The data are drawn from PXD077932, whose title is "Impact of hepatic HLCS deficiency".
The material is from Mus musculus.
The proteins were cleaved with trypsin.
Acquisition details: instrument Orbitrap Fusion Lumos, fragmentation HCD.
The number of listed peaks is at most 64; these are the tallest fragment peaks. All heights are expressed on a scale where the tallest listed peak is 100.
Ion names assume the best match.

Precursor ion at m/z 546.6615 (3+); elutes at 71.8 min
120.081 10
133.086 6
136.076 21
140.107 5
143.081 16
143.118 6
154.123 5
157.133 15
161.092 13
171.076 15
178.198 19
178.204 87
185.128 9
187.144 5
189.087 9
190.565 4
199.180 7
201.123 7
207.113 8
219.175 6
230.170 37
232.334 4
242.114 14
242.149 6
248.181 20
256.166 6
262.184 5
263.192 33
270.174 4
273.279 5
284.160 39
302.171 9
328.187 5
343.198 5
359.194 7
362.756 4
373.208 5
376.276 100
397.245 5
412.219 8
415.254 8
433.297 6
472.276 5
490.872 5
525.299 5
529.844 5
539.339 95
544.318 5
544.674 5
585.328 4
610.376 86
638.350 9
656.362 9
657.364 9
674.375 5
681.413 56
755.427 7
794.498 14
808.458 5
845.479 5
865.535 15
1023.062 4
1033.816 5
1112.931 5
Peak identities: 376.276 (y1), 539.339 (y2), 610.376 (y3), 681.413 (y4), 284.160 (b3-H2O), 230.170 (cleaved tag), 136.076 (immonium Y), 143.081 (internal AA), 171.076 (b2-H2O), 865.535 (y6), 157.133 (internal AL-CO), 794.498 (y5), 161.092 (a2), 185.128 (internal AL), 302.171 (b3), 656.362 (b7-H2O), 189.087 (b2), 415.254 (b4), 201.123 (internal IS), 359.194 (internal STAV), 755.427 (b8-H2O), 256.166 (internal ALA), 242.149 (internal AVA), 373.208 (internal ISTA), 343.198 (internal TAVA), 674.375 (b7), 397.245 (b4-H2O), 585.328 (b6-H2O), 270.174 (y2++)
Leading candidate: STLISTAVALAAYK(+229.16), 99%
Theoretical neutral mass: 1636.9603 Da
Error: +1.5 ppm
Explained intensity: 64%
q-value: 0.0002
Taxon: Mus musculus
Residues whose order the peaks leave open: S1-T2, S5-A7